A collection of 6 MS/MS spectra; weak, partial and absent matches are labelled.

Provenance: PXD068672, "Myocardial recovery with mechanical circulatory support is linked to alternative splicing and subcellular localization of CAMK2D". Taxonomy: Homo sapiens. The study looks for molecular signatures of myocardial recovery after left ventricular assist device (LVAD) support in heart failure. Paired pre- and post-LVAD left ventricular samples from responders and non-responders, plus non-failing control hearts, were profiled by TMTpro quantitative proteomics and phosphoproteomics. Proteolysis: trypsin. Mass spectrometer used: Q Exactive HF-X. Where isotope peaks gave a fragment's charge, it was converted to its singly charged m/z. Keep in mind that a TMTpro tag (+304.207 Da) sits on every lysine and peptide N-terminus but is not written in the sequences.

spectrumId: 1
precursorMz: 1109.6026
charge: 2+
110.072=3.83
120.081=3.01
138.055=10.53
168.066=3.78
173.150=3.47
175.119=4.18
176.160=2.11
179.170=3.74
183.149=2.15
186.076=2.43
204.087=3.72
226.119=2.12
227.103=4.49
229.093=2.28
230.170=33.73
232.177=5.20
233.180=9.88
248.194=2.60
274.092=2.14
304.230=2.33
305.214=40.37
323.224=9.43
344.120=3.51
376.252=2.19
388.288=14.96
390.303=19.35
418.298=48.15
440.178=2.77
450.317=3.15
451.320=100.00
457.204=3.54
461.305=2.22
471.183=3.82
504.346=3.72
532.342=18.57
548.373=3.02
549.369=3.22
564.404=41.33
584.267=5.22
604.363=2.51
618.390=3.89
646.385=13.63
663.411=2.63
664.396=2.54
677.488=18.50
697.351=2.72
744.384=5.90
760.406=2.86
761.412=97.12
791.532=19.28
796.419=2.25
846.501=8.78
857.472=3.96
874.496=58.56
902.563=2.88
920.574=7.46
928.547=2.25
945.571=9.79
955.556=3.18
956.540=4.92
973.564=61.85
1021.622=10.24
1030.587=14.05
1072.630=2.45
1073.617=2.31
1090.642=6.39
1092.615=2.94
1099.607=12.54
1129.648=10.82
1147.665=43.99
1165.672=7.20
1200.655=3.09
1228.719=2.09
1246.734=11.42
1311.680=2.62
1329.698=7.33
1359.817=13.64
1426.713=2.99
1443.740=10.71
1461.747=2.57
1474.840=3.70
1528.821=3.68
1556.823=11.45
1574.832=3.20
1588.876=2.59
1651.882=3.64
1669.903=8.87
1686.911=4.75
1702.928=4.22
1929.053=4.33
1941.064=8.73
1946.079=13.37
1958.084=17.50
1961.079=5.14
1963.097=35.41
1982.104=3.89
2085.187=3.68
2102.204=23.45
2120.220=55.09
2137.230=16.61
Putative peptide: LNNDLVGS[Phospho]TENLLK, 0.99
Modified residues: phosphorylation on S8
Explained peaks: 451.32: y1 | 564.40: y2 | 677.49: y3 | 791.53: y4 | 920.57: y5 | 1021.62: y6 | 418.30: b1 | 532.34: b2 | 646.39: b3 | 761.41: b4 | 874.50: b5 | 973.56: b6 | 1030.59: b7 | 902.56: y5-H2O | 1090.64: y7-H3PO4 | 1147.67: y8-H3PO4 | 1246.73: y9-H3PO4 | 1359.82: y10-H3PO4 | 1474.84: y11-H3PO4 | 1588.88: y12-H3PO4 | 1702.93: y13-H3PO4 | 744.38: b4-NH3 | 857.47: b5-NH3 | 955.56: b6-H2O | 956.54: b6-NH3 | 1099.61: b8-H3PO4 | 1200.66: b9-H3PO4 | 1329.70: b10-H3PO4 | 1443.74: b11-H3PO4 | 1556.82: b12-H3PO4 | 1669.90: b13-H3PO4 | 390.30: a1 | 504.35: a2 | 618.39: a3 | 846.50: a5 | 945.57: a6 | 229.09: int NN | 344.12: int NND | 457.20: int NNDL | 305.21: intact tag

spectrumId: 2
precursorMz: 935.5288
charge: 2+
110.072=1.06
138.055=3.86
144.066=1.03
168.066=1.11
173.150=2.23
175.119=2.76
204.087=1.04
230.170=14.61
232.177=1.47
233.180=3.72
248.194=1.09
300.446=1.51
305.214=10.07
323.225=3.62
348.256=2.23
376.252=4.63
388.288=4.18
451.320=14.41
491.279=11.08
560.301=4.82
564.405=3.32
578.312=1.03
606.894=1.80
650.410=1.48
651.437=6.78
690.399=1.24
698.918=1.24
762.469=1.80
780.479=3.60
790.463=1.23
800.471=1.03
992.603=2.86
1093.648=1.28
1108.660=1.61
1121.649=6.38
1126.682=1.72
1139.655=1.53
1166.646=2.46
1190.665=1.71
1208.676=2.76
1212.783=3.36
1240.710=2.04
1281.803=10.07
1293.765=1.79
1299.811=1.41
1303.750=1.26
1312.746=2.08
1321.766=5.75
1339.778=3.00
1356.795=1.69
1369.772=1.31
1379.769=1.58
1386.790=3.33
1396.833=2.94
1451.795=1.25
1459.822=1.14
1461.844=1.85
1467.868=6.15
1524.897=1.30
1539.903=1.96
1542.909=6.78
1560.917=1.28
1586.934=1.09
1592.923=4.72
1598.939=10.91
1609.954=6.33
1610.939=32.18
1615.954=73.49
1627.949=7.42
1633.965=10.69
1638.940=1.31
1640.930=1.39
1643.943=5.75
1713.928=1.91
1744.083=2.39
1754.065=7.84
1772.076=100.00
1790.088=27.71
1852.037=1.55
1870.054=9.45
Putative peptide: ADS[Phospho]KESLK, 0.99
Modified residues: phosphorylation on S3
Explained peaks: 451.32: y1 | 564.41: y2 | 651.44: y3 | 780.48: y4 | 1212.78: y5 | 606.89: y5^2 | 1379.77: y6 | 690.40: y6^2 | 376.25: b1 | 491.28: b2 | 762.47: y4-H2O | 1281.80: y6-H3PO4 | 1396.83: y7-H3PO4 | 698.92: y7-H3PO4^2 | 560.30: b3-H3PO4 | 992.60: b4-H3PO4 | 1121.65: b5-H3PO4 | 1208.68: b6-H3PO4 | 1321.77: b7-H3PO4 | 348.26: a1 | 1870.05: prec | 305.21: intact tag

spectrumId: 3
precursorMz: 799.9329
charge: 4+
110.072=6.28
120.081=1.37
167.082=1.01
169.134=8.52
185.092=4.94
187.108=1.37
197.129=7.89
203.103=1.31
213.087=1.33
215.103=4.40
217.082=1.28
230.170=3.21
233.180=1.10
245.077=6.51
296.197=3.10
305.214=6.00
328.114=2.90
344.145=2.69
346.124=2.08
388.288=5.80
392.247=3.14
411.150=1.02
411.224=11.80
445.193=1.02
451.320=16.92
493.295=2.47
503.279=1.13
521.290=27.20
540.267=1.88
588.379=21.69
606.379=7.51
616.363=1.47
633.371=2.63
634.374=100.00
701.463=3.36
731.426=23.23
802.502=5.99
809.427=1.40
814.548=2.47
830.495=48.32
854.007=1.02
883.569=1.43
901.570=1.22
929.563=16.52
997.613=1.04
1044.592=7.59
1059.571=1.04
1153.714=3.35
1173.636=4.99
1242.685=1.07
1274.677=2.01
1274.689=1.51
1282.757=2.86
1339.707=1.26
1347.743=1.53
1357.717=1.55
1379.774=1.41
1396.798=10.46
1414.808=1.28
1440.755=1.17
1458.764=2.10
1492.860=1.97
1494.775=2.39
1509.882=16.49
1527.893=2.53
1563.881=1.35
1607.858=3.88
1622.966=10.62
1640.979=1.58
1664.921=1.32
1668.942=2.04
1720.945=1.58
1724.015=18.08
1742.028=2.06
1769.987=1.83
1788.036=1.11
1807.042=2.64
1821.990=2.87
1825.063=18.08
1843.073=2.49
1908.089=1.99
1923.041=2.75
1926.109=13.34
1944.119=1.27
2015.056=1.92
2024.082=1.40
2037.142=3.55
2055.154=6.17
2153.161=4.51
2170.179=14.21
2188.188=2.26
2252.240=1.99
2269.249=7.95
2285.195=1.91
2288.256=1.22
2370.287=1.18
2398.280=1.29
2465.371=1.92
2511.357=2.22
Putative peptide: SELPVVDETTTLLNERNS[Phospho]LLHK, 0.98
Modified residues: phosphorylation on S18
Explained peaks: 451.32: y1 | 588.38: y2 | 701.46: y3 | 814.55: y4 | 1494.78: y9 | 1607.86: y10 | 1720.95: y11 | 1821.99: y12 | 1923.04: y13 | 2024.08: y14 | 392.25: b1 | 521.29: b2 | 634.37: b3 | 731.43: b4 | 830.50: b5 | 929.56: b6 | 1044.59: b7 | 1173.64: b8 | 1274.68: b9 | 883.57: y5-H3PO4 | 997.61: y6-H3PO4 | 1153.71: y7-H3PO4 | 1282.76: y8-H3PO4 | 1396.80: y9-H3PO4 | 1509.88: y10-H3PO4 | 1622.97: y11-H3PO4 | 1724.02: y12-H3PO4 | 1825.06: y13-H3PO4 | 1926.11: y14-H3PO4 | 2055.15: y15-H3PO4 | 2170.18: y16-H3PO4 | 2269.25: y17-H3PO4 | 2465.37: y19-H3PO4 | 503.28: b2-H2O | 616.36: b3-H2O | 1357.72: b10-H2O | 1458.76: b11-H2O | 2285.20: b18-H3PO4 | 2398.28: b19-H3PO4 | 2511.36: b20-H3PO4 | 493.30: a2 | 606.38: a3 | 802.50: a5 | 901.57: a6 | 169.13: int PV-CO | 185.09: int TT-H2O | 187.11: int VD-CO | 197.13: int PV | 203.10: int TT | 215.10: int VD | 217.08: int DE-CO | 245.08: int DE | 296.20: int PVV | 328.11: int DET-H2O | 344.15: int VDE | 346.12: int DET | 411.22: int PVVD | 445.19: int VDET | 540.27: int PVVDE | 110.07: imm(H) | 305.21: intact tag

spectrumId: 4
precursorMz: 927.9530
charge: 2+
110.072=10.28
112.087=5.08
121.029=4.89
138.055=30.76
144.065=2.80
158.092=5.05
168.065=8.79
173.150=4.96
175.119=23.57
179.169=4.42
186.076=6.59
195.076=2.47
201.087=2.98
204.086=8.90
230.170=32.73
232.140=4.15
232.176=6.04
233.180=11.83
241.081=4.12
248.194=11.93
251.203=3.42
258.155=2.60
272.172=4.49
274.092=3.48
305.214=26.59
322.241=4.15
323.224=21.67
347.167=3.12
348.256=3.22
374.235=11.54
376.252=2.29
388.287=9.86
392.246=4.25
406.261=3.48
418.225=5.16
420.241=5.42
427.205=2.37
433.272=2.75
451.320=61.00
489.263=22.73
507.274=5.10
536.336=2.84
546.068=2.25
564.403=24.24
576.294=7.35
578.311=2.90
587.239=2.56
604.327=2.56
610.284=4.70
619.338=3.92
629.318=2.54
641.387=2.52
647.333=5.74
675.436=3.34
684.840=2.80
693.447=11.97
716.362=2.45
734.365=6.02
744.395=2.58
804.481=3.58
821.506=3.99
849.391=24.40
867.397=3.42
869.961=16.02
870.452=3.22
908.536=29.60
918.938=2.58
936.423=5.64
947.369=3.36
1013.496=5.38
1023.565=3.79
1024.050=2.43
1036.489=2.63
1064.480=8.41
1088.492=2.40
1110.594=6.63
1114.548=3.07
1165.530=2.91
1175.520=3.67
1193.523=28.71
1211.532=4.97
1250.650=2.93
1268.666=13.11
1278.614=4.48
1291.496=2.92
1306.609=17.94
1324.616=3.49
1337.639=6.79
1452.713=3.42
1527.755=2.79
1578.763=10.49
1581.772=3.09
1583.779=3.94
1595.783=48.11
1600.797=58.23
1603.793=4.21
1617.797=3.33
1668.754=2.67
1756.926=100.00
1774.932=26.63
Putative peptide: SDS[Phospho]ASDSQEIK, 0.60; or S[Phospho]DSASDSQEIK, 0.35
Positional isomers that this scan does not fully resolve.
Explained peaks (first sequence): 451.32: y1 | 564.40: y2 | 693.45: y3 | 821.51: y4 | 908.54: y5 | 1023.57: y6 | 1110.59: y7 | 392.25: b1 | 507.27: b2 | 947.37: b6 | 1291.50: b9 | 675.44: y3-H2O | 804.48: y4-NH3 | 1250.65: y9-H3PO4 | 489.26: b2-H2O | 576.29: b3-H3PO4 | 647.33: b4-H3PO4 | 734.37: b5-H3PO4 | 849.39: b6-H3PO4 | 936.42: b7-H3PO4 | 1064.48: b8-H3PO4 | 1193.52: b9-H3PO4 | 1306.61: b10-H3PO4 | 305.21: intact tag

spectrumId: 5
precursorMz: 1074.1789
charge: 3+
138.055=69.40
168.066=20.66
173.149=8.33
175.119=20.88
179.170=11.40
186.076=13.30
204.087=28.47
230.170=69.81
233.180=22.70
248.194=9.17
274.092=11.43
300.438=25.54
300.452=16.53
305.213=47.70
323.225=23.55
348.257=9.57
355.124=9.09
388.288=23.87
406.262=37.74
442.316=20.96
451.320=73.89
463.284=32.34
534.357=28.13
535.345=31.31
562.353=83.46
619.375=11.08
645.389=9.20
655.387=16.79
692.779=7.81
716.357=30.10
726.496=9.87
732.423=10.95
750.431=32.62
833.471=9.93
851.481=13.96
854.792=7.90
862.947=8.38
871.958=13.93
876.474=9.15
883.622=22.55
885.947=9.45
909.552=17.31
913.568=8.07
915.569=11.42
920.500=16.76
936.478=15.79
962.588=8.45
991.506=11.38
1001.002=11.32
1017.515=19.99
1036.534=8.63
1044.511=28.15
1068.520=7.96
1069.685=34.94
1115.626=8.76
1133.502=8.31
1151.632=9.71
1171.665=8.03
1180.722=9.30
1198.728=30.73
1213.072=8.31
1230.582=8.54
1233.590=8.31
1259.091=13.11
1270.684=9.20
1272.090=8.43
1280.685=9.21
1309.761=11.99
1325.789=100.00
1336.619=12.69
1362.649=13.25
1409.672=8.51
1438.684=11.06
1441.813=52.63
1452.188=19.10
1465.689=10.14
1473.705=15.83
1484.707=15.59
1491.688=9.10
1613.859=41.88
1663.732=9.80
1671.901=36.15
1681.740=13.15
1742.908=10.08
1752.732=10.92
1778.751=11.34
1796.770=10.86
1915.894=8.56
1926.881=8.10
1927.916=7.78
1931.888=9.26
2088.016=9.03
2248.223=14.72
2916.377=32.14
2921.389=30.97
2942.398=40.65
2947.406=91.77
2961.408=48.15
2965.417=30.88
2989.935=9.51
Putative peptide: TGVTSTS[Phospho]DSEEEGDDQEGEKK, 0.95
Modified residues: phosphorylation on S7
Explained peaks: 451.32: y1 | 883.62: y2 | 442.32: y2^2 | 1069.69: y4 | 535.35: y4^2 | 1198.73: y5 | 1441.81: y7 | 1613.86: y9 | 1742.91: y10 | 871.96: y10^2 | 936.48: y11^2 | 1001.00: y12^2 | 2088.02: y13 | 1044.51: y13^2 | 406.26: b1 | 463.28: b2 | 562.35: b3 | 750.43: b5 | 851.48: b6 | 1133.50: b8 | 1180.72: y5-H2O | 1309.76: y6-NH3 | 655.39: y6-NH3^2 | 862.95: y10-H2O^2 | 1230.58: y17-H3PO4^2 | 645.39: b4-H2O | 732.42: b5-H2O | 833.47: b6-H2O | 920.50: b7-H3PO4 | 1681.74: b14-H3PO4 | 1796.77: b15-H3PO4 | 1336.62: b20-H3PO4^2 | 534.36: a3 | 619.38: int GEK | 305.21: intact tag

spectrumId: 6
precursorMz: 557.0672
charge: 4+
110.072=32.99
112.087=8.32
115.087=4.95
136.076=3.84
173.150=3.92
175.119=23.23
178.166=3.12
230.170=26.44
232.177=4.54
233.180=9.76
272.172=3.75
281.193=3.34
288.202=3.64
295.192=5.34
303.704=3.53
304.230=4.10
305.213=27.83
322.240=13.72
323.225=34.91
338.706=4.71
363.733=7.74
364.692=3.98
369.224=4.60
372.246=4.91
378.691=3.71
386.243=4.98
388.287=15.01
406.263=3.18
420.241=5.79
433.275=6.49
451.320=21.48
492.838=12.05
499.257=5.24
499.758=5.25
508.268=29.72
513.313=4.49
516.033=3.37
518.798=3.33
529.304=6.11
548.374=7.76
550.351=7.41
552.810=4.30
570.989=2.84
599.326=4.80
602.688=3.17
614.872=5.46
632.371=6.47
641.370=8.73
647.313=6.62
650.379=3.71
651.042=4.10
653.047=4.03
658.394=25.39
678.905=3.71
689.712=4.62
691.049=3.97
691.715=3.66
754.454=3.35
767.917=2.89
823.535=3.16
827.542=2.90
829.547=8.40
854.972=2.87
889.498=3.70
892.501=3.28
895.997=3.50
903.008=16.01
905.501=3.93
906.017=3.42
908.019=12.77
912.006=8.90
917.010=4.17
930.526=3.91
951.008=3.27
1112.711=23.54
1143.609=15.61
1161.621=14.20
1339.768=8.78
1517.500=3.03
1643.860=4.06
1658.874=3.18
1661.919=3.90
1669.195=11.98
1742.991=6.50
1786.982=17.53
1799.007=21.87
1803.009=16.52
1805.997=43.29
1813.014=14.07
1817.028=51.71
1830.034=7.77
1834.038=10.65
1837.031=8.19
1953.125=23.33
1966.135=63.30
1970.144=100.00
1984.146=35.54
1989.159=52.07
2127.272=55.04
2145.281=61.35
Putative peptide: QRS[Phospho]IQEDTKK, 0.90
Modified residues: phosphorylation on S3
Explained peaks: 451.32: y1 | 492.84: y3^2 | 550.35: y4^2 | 614.87: y5^2 | 678.91: y6^2 | 433.28: b1 | 295.19: b2^2 | 378.69: b3^2 | 499.26: b5^2 | 1339.77: y6-NH3 | 658.39: b3-H3PO4 | 386.24: b4-H3PO4^2 | 1143.61: b7-H3PO4 | 552.81: prec-NH3^4 | 112.09: imm(R-NH3) | 305.21: intact tag | 499.76: b5^2 isotope